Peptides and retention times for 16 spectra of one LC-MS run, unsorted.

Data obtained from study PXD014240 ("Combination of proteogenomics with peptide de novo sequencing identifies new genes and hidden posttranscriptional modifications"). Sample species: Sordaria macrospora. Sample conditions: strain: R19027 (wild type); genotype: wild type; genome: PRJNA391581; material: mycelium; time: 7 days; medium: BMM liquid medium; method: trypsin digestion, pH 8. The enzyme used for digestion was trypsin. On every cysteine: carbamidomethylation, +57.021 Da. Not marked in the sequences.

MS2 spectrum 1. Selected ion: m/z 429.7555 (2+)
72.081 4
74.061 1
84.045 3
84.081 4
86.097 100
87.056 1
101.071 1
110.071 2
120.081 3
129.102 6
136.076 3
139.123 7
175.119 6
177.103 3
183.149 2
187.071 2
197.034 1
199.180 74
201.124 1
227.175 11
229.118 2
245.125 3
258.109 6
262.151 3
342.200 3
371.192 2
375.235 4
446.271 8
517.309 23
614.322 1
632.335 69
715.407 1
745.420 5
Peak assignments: 175.119 (y1 +R), 262.151 (y2 +S), 375.235 (y3 +L), 446.271 (y4 +A), 517.309 (y5 +A), 632.335 (y6 +D), 745.420 (y7 +I), 227.175 (b2 +LI), 342.200 (b3 +D), 245.125 (y2-NH3), 614.322 (y6-H2O), 199.180 (a2), 187.071 (int(DA)), 201.124 (int(LS)), 229.118 (int(ID)), 258.109 (int(DAA)), 371.192 (int(IDAA)), 86.097 (imm(L/I))
Ranked matches:
- LIDAALSR 99%
tR = 28.5 min

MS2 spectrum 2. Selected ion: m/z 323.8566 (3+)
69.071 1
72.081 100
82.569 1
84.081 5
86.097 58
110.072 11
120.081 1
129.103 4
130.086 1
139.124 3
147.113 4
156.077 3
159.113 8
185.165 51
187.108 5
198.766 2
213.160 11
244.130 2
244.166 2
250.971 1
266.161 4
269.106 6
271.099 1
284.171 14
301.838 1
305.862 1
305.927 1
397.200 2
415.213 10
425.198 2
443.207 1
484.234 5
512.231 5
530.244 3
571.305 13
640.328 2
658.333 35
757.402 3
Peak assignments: 147.113 (y1 +K), 284.171 (y2 +H), 415.213 (y3 +M), 571.305 (y5 +GV), 658.333 (y6 +S), 757.402 (y7 +V), 213.160 (b2 +VI), 129.103 (y1-H2O), 130.086 (y1-NH3), 266.161 (y2-H2O), 397.200 (y3-H2O), 640.328 (y6-H2O), 185.165 (a2), 159.113 (int(VS-CO)), 187.108 (int(VS)), 244.130 (int(VSG)), 269.106 (int(MH)), 425.198 (int(GVMH)), 72.081 (imm(V)), 84.081 (imm(K-NH3)), 86.097 (imm(L/I)), 110.072 (imm(H))
Ranked matches:
- VIVSGVMHK 99%
tR = 14.3 min

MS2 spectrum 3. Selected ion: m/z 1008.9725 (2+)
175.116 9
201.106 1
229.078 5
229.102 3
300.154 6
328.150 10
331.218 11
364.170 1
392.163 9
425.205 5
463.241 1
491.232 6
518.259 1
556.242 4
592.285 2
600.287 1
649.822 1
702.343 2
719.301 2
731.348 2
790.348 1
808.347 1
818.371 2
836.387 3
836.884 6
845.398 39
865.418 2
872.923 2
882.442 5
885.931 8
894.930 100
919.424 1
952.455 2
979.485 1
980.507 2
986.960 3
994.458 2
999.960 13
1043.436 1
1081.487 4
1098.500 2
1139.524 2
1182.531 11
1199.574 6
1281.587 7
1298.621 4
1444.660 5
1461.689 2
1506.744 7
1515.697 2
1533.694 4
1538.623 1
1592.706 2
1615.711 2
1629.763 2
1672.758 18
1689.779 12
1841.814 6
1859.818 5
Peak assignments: 175.116 (y1 +R), 331.218 (y2 +R), 882.442 (y7), 1098.500 (y9 +SE), 1199.574 (y10 +T), 600.287 (y10(2+)), 1298.621 (y11 +V), 649.822 (y11(2+)), 1461.689 (y12 +Y), 731.348 (y12(2+)), 1592.706 (y13 +M), 1689.779 (y14 +P), 845.398 (y14(2+)), 894.930 (y15(2+) +V), 952.455 (y16(2+) +D), 229.078 (b2 +(+42.01)-AD), 328.150 (b3 +V), 425.205 (b4 +P), 556.242 (b5 +M), 719.301 (b6 +Y), 818.371 (b7 +V), 919.424 (b8 +T), 702.343 (y6-NH3), 865.418 (y7-NH3), 994.458 (y8-NH3), 1081.487 (y9-NH3), 1182.531 (y10-NH3), 1281.587 (y11-NH3), 1444.660 (y12-NH3), 1672.758 (y14-NH3), 836.387 (y14-H2O(2+)), 836.884 (y14-NH3(2+)), 885.931 (y15-H2O(2+)), 300.154 (a3), 999.960 (parent-H2O(2+)), 201.106 (int(PM-CO)), 229.102 (int(PM)), 392.163 (int(PMY)), 491.232 (int(VPMY))
Ranked matches:
- (+42.01)-ADVPMYVTSEYTSAERR 99%
tR = 64.0 min

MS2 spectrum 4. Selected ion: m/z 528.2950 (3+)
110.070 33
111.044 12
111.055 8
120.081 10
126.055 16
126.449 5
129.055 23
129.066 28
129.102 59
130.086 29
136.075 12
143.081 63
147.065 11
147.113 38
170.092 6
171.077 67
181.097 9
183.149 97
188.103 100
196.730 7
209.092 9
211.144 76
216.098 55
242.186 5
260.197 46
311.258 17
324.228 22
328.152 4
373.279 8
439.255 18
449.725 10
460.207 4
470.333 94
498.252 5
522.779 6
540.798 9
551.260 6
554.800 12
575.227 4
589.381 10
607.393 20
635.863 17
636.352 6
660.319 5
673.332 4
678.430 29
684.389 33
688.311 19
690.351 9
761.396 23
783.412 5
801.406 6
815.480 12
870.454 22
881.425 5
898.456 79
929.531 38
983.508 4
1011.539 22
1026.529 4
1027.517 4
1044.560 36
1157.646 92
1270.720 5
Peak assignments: 147.113 (y1 +K), 260.197 (y2 +L), 373.279 (y3 +L), 470.333 (y4 +P), 607.393 (y5 +H), 678.430 (y6 +A), 815.480 (y7 +H), 929.531 (y8 +N), 1044.560 (y9 +D), 522.779 (y9(2+)), 1157.646 (y10 +I), 1270.720 (y11 +I), 635.863 (y11(2+)), 684.389 (y12(2+) +P), 216.098 (b2 +NT), 129.102 (y1-H2O), 130.086 (y1-NH3), 242.186 (y2-H2O), 1027.517 (y9-NH3), 188.103 (a2), 183.149 (int(PI-CO)), 211.144 (int(PI)), 324.228 (int(PII)), 439.255 (int(PIID)), 460.207 (int(NHAH)), 110.070 (imm(H))
Ranked matches:
- NTPIIDNHAHPLLK 99%
tR = 28.8 min

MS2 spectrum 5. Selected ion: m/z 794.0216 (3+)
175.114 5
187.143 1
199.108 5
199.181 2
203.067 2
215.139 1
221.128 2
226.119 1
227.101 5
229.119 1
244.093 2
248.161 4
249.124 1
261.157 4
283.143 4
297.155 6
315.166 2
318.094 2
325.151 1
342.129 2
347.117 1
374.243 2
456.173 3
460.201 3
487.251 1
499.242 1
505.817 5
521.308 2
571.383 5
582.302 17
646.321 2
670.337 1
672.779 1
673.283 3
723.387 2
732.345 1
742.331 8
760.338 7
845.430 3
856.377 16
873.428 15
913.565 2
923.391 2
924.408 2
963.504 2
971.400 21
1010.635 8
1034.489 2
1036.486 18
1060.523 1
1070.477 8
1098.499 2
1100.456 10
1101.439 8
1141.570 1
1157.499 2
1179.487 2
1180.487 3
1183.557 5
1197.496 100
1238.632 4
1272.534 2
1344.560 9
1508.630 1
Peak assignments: 582.302 (y4), 742.331 (y5 +C), 856.377 (y6 +N), 971.400 (y7 +D), 1100.456 (y8 +E), 1197.496 (y9 +P), 1344.560 (y10 +F), 672.779 (y10(2+)), 760.338 (b6), 873.428 (b7 +L), 1036.486 (b8 +Y), 1183.557 (b9 +F), 283.143 (y4-NH3(2+)), 1179.487 (y9-H2O), 1180.487 (y9-NH3), 199.108 (b4-NH3(2+)), 732.345 (a6), 845.430 (a7), 227.101 (int(PE)), 342.129 (int(PED)), 347.117 (int(CW)), 456.173 (int(PEDN)), 460.201 (int(CWL))
Ranked matches:
- IGDKCWLYFPEDNCPFYR 99%
tR = 73.3 min

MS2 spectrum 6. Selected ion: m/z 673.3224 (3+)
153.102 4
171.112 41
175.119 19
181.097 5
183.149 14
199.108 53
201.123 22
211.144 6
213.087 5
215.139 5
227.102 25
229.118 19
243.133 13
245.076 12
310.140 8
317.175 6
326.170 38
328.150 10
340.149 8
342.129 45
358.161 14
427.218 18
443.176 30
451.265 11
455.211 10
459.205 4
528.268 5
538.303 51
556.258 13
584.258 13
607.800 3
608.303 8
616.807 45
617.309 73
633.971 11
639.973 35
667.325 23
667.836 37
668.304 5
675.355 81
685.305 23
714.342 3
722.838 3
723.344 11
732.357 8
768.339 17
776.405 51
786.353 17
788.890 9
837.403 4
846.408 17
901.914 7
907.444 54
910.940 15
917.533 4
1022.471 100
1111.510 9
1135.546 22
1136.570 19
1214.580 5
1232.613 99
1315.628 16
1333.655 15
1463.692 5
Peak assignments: 175.119 (y1 +R), 451.265 (y3 +YL), 538.303 (y4 +S), 675.355 (y5 +H), 776.405 (y6 +T), 907.444 (y7 +M), 1022.471 (y8 +D), 1135.546 (y9 +L), 1232.613 (y10 +P), 616.807 (y10(2+)), 1333.655 (y11 +T), 667.325 (y11(2+)), 199.108 (b2 +TP), 328.150 (b3 +E), 443.176 (b4 +D), 556.258 (b5 +L), 685.305 (b6 +E), 786.353 (b7 +T), 1111.510 (b10 +PLD), 607.800 (y10-H2O(2+)), 723.344 (y12-NH3(2+)), 901.914 (y15-NH3(2+)), 181.097 (b2-H2O), 310.140 (b3-H2O), 768.339 (b7-H2O), 171.112 (a2), 528.268 (a5), 183.149 (int(PL-CO)), 201.123 (int(DL-CO)), 211.144 (int(PL)), 215.139 (int(LE-CO)), 227.102 (int(PE)), 229.118 (int(DL)), 243.133 (int(LE)), 245.076 (int(ED)), 326.170 (int(PLD)), 340.149 (int(EDL-H2O)), 342.129 (int(PED)), 358.161 (int(EDL)), 427.218 (int(TPLD)), 455.211 (int(PEDL)), 459.205 (int(DLET)), 584.258 (int(PEDLE))
Ranked matches:
- TPEDLETPLDMTHSYLR 98%
tR = 62.2 min

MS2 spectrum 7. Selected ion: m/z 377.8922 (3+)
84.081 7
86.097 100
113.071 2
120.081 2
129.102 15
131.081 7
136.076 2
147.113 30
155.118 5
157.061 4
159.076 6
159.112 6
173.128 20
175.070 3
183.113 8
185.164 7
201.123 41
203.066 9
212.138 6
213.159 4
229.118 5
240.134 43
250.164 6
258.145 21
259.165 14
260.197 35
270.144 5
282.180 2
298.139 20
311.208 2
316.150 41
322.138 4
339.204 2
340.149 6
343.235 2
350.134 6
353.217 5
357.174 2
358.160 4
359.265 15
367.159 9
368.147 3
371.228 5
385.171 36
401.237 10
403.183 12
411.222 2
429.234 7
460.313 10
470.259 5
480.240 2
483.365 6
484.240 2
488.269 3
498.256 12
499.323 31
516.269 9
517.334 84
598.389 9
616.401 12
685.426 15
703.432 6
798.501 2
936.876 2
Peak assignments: 147.113 (y1 +K), 260.197 (y2 +I), 359.265 (y3 +V), 460.313 (y4 +T), 517.334 (y5 +G), 616.401 (y6 +V), 703.432 (y7 +S), 201.123 (b2 +LS), 316.150 (b3 +D), 429.234 (b4 +L), 516.269 (b5 +S), 129.102 (y1-H2O), 499.323 (y5-H2O), 250.164 (y5-H2O(2+)), 598.389 (y6-H2O), 685.426 (y7-H2O), 798.501 (y8-H2O), 183.113 (b2-H2O), 298.139 (b3-H2O), 411.222 (b4-H2O), 498.256 (b5-H2O), 173.128 (a2), 401.237 (a4), 488.269 (a5), 131.081 (int(GT-CO)), 159.076 (int(GT)), 175.070 (int(SD-CO)), 185.164 (int(VI-CO)), 203.066 (int(SD)), 213.159 (int(VI)), 229.118 (int(DL)), 240.134 (int(VGT-H2O)), 258.145 (int(VGT)), 371.228 (int(GTVI)), 403.183 (int(SDLS)), 84.081 (imm(K-NH3)), 86.097 (imm(L/I))
Ranked matches:
- LSDLSVGTVIK 99%
tR = 48.6 min

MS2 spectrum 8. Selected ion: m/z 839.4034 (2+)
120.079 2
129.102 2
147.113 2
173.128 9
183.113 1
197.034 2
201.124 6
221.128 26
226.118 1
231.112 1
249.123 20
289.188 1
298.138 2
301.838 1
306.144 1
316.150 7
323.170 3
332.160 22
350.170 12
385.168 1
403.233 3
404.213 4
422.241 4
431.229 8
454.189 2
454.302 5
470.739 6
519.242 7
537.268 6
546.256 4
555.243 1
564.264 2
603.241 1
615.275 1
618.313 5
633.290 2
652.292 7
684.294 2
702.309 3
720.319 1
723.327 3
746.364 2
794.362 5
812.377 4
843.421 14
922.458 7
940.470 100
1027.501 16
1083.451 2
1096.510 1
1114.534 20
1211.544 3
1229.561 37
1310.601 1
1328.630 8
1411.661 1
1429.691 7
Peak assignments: 147.113 (y1 +K), 289.188 (y3 +AA), 404.213 (y4 +D), 519.242 (y5 +D), 618.313 (y6 +V), 746.364 (y7 +Q), 843.421 (y8 +P), 940.470 (y9 +P), 470.739 (y9(2+)), 1027.501 (y10 +S), 1114.534 (y11 +S), 1229.561 (y12 +D), 1328.630 (y13 +V), 1429.691 (y14 +T), 249.123 (b2 +TF), 350.170 (b3 +T), 564.264 (b5 +VD), 129.102 (y1-H2O), 201.124 (y2-NH3), 922.458 (y9-H2O), 1211.544 (y12-H2O), 1411.661 (y14-H2O), 231.112 (b2-H2O), 332.160 (b3-H2O), 431.229 (b4-H2O), 546.256 (b5-H2O), 633.290 (b6-H2O), 720.319 (b7-H2O), 221.128 (a2), 226.118 (int(PQ)), 298.138 (int(TVD-H2O)), 316.150 (int(TVD)), 323.170 (int(PPQ)), 422.241 (int(PPQV)), 537.268 (int(PPQVD)), 555.243 (int(PQVDD)), 652.292 (int(PPQVDD)), 120.079 (imm(F))
Ranked matches:
- TFTVDSSPPQVDDAAK 99%
tR = 41.3 min

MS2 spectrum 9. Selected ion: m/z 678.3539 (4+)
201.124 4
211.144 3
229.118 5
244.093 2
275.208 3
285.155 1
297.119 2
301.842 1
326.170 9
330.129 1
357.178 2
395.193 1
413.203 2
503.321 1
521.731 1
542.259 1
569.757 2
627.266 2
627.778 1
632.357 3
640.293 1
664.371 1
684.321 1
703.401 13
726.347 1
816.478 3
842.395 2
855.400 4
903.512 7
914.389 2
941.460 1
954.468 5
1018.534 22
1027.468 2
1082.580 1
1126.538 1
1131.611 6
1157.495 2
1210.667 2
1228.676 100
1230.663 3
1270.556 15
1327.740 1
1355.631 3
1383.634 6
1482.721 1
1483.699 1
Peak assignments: 275.208 (y2 +KK), 503.321 (y4 +EV), 632.357 (y5 +E), 703.401 (y6 +A), 816.478 (y7 +L), 903.512 (y8 +S), 301.842 (y8(3+)), 1018.534 (y9 +D), 1131.611 (y10 +I), 1228.676 (y11 +P), 1327.740 (y12 +V), 664.371 (y12(2+)), 229.118 (b2 +LD), 357.178 (b3 +Q), 542.259 (b5 +GQ), 1270.556 (b12), 1383.634 (b13 +L), 1482.721 (b14 +V), 1210.667 (y11-H2O), 569.757 (b11-H2O(2+)), 627.266 (b12-NH3(2+)), 201.124 (a2), 211.144 (int(PI)), 244.093 (int(DQ)), 285.155 (int(GNL)), 326.170 (int(PID)), 330.129 (int(AEE)), 413.203 (int(PIDS))
Ranked matches:
- LDQGQGQKDEGNLVPIDSLAEEVKK 99%
tR = 52.7 min

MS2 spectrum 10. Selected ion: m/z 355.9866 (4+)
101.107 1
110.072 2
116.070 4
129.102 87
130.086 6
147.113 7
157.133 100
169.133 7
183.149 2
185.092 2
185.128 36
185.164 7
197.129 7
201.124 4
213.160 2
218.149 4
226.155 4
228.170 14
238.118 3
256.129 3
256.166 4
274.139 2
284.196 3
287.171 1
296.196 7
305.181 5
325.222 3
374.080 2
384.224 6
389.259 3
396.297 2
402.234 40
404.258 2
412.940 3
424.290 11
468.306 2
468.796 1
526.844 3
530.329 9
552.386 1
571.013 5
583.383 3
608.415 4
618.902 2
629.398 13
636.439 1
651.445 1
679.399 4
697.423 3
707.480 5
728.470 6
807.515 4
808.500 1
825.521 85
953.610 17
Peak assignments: 147.113 (y1 +K), 218.149 (y2 +A), 305.181 (y3 +S), 402.234 (y4 +P), 530.329 (y5 +K), 629.398 (y6 +V), 728.470 (y7 +V), 825.521 (y8 +P), 953.610 (y9 +K), 526.844 (y10(2+) +V), 583.383 (y11(2+) +L), 389.259 (y11(3+)), 618.902 (y12(2+) +A), 412.940 (y12(3+)), 185.128 (b2 +AL), 256.166 (b3 +A), 129.102 (y1-H2O), 130.086 (y1-NH3), 201.124 (y2-NH3), 287.171 (y3-H2O), 384.224 (y4-H2O), 807.515 (y8-H2O), 404.258 (y8-H2O(2+)), 468.306 (y9-H2O(2+)), 468.796 (y9-NH3(2+)), 157.133 (a2), 228.170 (a3), 169.133 (int(PV-CO)), 185.092 (int(PS)), 185.164 (int(LV-CO)), 197.129 (int(PV)), 213.160 (int(LV)), 226.155 (int(KP)), 238.118 (int(PSA-H2O)), 256.129 (int(PSA)), 284.196 (int(ALV)), 296.196 (int(PVV)), 325.222 (int(VKP)), 424.290 (int(VKPV)), 101.107 (imm(K))
Ranked matches:
- ALALVKPVVKPSAK 99%
tR = 25.4 min

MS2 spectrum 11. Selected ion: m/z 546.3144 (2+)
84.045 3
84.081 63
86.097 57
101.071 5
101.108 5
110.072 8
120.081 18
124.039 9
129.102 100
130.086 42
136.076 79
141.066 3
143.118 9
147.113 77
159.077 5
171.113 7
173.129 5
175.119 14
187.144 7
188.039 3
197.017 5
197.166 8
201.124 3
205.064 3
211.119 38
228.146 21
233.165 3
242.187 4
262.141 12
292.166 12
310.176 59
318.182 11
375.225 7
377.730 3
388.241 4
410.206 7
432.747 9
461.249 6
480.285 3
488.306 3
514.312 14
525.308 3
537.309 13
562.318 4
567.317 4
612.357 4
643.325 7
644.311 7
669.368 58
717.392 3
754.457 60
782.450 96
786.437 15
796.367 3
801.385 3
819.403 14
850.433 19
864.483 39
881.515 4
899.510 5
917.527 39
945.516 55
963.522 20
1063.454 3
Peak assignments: 147.113 (y1 +K), 310.176 (y2 +Y), 480.285 (y4 +GL), 567.317 (y5 +S), 864.483 (y8 +PSI), 432.747 (y8(2+)), 228.146 (b2 +AR), 525.308 (b5 +PSI), 612.357 (b6 +S), 669.368 (b7 +G), 782.450 (b8 +L), 945.516 (b9 +Y), 129.102 (y1-H2O), 130.086 (y1-NH3), 292.166 (y2-H2O), 211.119 (b2-NH3), 754.457 (a8), 917.527 (a9), 537.309 (parent-H2O(2+)), 143.118 (int(GL-CO)), 171.113 (int(GL)), 173.129 (int(SI-CO)), 201.124 (int(SI)), 84.081 (imm(K-NH3)), 86.097 (imm(L/I)), 101.108 (imm(K)), 136.076 (imm(Y))
Ranked matches:
- ARPSISGLYK 99%
Apparently also in the isolation window: KLSQM(+15.99)ILDK (2+, m/z 546.31): 242.187 (b2), 262.141 (y2), 375.225 (y3), 488.306 (y4), 717.392 (b6), 850.433 (y7), 963.522 (y8)
tR = 20.5 min

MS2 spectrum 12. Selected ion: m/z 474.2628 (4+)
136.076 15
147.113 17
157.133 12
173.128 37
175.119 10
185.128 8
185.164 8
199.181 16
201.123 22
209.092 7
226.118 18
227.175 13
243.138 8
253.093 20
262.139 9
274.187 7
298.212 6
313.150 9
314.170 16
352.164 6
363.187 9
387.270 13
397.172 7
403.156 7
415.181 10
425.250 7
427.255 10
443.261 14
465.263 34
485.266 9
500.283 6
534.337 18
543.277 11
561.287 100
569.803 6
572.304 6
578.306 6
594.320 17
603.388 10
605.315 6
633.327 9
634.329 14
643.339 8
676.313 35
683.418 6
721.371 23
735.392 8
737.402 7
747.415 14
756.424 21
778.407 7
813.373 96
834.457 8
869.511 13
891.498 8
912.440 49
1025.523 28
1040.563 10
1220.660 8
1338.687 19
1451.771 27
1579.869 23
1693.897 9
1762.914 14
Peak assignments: 147.113 (y1 +K), 262.139 (y2 +D), 363.187 (y3 +T), 561.287 (y5 +PT), 676.313 (y6 +D), 813.373 (y7 +H), 912.440 (y8 +V), 1025.523 (y9 +L), 569.803 (y10(2+) +L), 1338.687 (y12 +EA), 1451.771 (y13 +L), 1579.869 (y14 +K), 1693.897 (y15 +N), 594.320 (y16(3+) +S), 201.123 (b2 +LS), 443.261 (b4 +NK), 756.424 (b7 +LEA), 869.511 (b8 +L), 543.277 (y5-H2O), 425.250 (b4-H2O), 173.128 (a2), 157.133 (int(AL-CO)), 185.128 (int(AL)), 199.181 (int(LL-CO)), 227.175 (int(LL)), 253.093 (int(HD)), 298.212 (int(ALL)), 314.170 (int(LEA)), 352.164 (int(VHD)), 415.181 (int(DPTT)), 427.255 (int(LEAL))
Ranked matches:
- LSNKLEALLVHDPTTDK 99%
tR = 46.2 min

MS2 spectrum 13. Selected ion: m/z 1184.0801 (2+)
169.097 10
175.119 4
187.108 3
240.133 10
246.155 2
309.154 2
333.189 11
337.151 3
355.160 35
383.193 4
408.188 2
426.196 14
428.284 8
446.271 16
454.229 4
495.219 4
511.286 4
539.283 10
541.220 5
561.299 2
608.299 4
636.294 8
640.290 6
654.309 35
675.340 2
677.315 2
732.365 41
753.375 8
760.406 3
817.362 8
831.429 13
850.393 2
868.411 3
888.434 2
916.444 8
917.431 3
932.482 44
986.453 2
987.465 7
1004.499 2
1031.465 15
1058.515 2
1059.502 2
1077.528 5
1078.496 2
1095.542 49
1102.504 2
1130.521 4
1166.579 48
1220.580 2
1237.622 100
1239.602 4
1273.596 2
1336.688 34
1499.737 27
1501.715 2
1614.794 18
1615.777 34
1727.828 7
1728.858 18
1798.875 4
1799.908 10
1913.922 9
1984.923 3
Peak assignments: 175.119 (y1 +R), 246.155 (y2 +A), 333.189 (y3 +S), 446.271 (y4 +I), 561.299 (y5 +D), 675.340 (y6 +N), 732.365 (y7 +G), 831.429 (y8 +V), 932.482 (y9 +T), 1095.542 (y10 +Y), 1166.579 (y11 +A), 1237.622 (y12 +A), 1336.688 (y13 +V), 1499.737 (y14 +Y), 1614.794 (y15 +D), 1727.828 (y16 +L), 1798.875 (y17 +A), 1913.922 (y18 +D), 1984.923 (y19 +A), 383.193 (b4), 454.229 (b5 +A), 640.290 (b7 +DA), 753.375 (b8 +L), 868.411 (b9 +D), 1031.465 (b10 +Y), 1130.521 (b11 +V), 1077.528 (y10-H2O), 1078.496 (y10-NH3), 1220.580 (y12-NH3), 850.393 (b9-H2O), 187.108 (a2), 169.097 (int(PA)), 240.133 (int(PAA)), 355.160 (int(PAAD)), 426.196 (int(PAADA)), 539.283 (int(PAADAL))
Ranked matches:
- DVPAADALDYVAAYTVGNDISAR 99%
tR = 100.3 min

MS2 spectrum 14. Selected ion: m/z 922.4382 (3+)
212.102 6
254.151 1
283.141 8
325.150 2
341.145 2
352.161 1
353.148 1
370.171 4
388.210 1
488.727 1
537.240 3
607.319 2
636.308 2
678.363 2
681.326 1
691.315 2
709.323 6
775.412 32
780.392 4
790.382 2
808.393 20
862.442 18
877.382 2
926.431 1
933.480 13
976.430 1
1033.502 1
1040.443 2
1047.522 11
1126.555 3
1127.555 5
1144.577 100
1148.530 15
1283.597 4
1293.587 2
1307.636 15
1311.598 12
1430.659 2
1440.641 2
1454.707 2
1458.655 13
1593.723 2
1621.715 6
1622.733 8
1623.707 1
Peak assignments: 607.319 (y5), 678.363 (y6 +A), 775.412 (y7 +P), 388.210 (y7(2+)), 862.442 (y8 +S), 933.480 (y9 +A), 1047.522 (y10 +N), 1144.577 (y11 +P), 1307.636 (y12 +Y), 1454.707 (y13 +F), 709.323 (b8), 808.393 (b9 +V), 1033.502 (b11 +PQ), 1148.530 (b12 +D), 1311.598 (b13 +Y), 1458.655 (b14 +F), 1621.715 (b15 +Y), 1126.555 (y11-H2O), 1127.555 (y11-NH3), 254.151 (b3-H2O), 691.315 (b8-H2O), 790.382 (b9-H2O), 1293.587 (b13-H2O), 1440.641 (b14-H2O), 681.326 (a8), 780.392 (a9), 1283.597 (a13), 1430.659 (a14), 1593.723 (a15), 212.102 (int(PN)), 283.141 (int(PNA)), 341.145 (int(PQD)), 370.171 (int(PNAS))
Ranked matches:
- ATVGEGGHVPQDYFYPNASPASTMLR 99%
tR = 60.5 min

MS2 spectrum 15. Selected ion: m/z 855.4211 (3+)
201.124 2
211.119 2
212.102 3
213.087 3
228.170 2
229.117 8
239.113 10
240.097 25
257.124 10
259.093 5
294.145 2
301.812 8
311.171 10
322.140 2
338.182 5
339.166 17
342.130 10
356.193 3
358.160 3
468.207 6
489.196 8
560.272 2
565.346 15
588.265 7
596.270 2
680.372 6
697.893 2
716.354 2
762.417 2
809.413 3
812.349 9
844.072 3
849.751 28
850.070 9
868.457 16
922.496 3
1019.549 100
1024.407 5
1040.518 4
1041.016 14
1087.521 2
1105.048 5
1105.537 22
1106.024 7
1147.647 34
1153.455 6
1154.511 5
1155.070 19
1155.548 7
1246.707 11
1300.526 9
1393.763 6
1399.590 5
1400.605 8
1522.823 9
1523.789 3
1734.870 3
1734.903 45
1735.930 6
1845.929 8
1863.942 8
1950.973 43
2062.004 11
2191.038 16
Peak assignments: 338.182 (y2 +YR), 565.346 (y4 +KV), 680.372 (y5 +D), 809.413 (y6 +E), 922.496 (y7 +L), 1019.549 (y8 +P), 1147.647 (y9 +K), 1246.707 (y10 +V), 1522.823 (y12 +EF), 1734.903 (y14 +PD), 1863.942 (y15 +E), 1950.973 (y16 +S), 1040.518 (y17(2+) +E), 257.124 (b2 +QQ), 356.193 (b3 +V), 1845.929 (y15-H2O), 2062.004 (y17-H2O), 2191.038 (y18-H2O), 239.113 (b2-H2O), 240.097 (b2-NH3), 339.166 (b3-NH3), 468.207 (b4-NH3), 596.270 (b5-H2O), 812.349 (b7-H2O), 1153.455 (b10-H2O), 1300.526 (b11-H2O), 1399.590 (b12-H2O), 1105.537 (b19-NH3(2+)), 849.751 (parent-NH3(3+)), 201.124 (int(VE-CO)), 213.087 (int(PD)), 228.170 (int(VK)), 229.117 (int(VE)), 259.093 (int(EE)), 342.130 (int(EPD)), 358.160 (int(VEE)), 489.196 (int(PDEF)), 588.265 (int(PDEFV))
Ranked matches:
- QQVEESEPDEFVKPLEDKVYR 99%
tR = 51.6 min

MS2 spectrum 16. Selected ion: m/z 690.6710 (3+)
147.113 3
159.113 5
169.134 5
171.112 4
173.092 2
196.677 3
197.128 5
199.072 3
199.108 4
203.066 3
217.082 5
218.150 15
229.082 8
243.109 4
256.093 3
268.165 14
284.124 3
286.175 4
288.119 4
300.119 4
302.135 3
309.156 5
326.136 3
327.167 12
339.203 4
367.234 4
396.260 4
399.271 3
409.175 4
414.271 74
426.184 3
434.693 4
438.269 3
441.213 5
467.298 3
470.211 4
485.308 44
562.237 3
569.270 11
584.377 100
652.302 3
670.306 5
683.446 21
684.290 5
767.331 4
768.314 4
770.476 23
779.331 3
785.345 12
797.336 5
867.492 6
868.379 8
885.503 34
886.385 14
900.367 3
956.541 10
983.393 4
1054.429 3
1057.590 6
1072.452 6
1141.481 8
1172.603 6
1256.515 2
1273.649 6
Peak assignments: 147.113 (y1 +K), 218.150 (y2 +A), 159.113 (y3(2+) +V), 414.271 (y4 +P), 485.308 (y5 +A), 584.377 (y6 +V), 683.446 (y7 +V), 770.476 (y8 +S), 885.503 (y9 +D), 956.541 (y10 +A), 1057.590 (y11 +T), 229.082 (b2 +(+42.01)-AD), 326.136 (b3 +P), 797.336 (b7), 396.260 (y4-H2O), 867.492 (y9-H2O), 409.175 (b4-H2O), 779.331 (b7-H2O), 169.134 (int(PV-CO)), 171.112 (int(VA)), 173.092 (int(TA)), 197.128 (int(PV)), 199.072 (int(TD-H2O)), 199.108 (int(PT)), 203.066 (int(DS)), 217.082 (int(TD)), 243.109 (int(QN)), 268.165 (int(VAP)), 284.124 (int(DSV-H2O)), 286.175 (int(SVV)), 288.119 (int(DTA)), 302.135 (int(DSV)), 309.156 (int(PTQ-H2O)), 327.167 (int(PTQ)), 339.203 (int(APVA)), 367.234 (int(VVAP)), 569.270 (int(PTQNQ))
Ranked matches:
- (+42.01)-ADPTQNQTDTADSVVAPVAK 99%
tR = 55.6 min